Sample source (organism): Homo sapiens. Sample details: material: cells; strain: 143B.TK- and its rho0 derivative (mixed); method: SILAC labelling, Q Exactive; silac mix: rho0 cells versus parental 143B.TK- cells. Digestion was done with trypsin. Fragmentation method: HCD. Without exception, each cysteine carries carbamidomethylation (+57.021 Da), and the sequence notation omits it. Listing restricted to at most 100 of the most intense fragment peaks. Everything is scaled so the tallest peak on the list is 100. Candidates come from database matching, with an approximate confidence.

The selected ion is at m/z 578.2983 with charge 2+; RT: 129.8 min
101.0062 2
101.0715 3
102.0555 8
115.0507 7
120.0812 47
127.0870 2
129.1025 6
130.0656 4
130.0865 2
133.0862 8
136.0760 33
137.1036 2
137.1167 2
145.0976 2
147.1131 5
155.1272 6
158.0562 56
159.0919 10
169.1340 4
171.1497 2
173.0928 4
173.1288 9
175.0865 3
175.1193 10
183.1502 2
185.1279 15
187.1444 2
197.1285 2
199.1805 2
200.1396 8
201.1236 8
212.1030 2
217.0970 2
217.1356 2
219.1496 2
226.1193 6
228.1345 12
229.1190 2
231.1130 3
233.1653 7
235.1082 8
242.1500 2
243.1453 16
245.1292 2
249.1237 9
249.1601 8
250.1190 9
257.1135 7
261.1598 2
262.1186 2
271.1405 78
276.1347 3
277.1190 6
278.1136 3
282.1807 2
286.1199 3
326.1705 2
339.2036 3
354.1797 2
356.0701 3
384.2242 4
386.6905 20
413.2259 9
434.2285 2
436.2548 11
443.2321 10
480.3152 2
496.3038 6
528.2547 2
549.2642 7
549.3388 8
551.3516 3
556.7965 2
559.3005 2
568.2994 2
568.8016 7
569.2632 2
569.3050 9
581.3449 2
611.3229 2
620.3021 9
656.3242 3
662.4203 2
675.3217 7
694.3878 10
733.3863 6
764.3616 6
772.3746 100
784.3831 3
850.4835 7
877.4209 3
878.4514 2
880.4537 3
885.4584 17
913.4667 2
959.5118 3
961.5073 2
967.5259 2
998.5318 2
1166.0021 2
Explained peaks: y1 +R (175.12) | y3 +HT (413.23) | y4 +D (528.25) | y5 +F (675.32) | y6 +P (772.37) | y6++ (386.69) | y7 +L (885.46) | y7++ (443.23) | b1 +[Carbamyl]-N (158.06) | b2 +I (271.14) | b3 +L (384.22) | y7-H2O++ (434.23) | b5-NH3 (611.32) | a2 (243.15) | int PF-CO (217.14) | int PF (245.13) | F immonium (120.08)
Likeliest peptide: [Carbamyl]-NILPFDHTR
Certainty: 0.99
Modified residues: carbamylation on the N-terminus
Organism: Homo sapiens
Order not fixed by the main ion series: H7-T8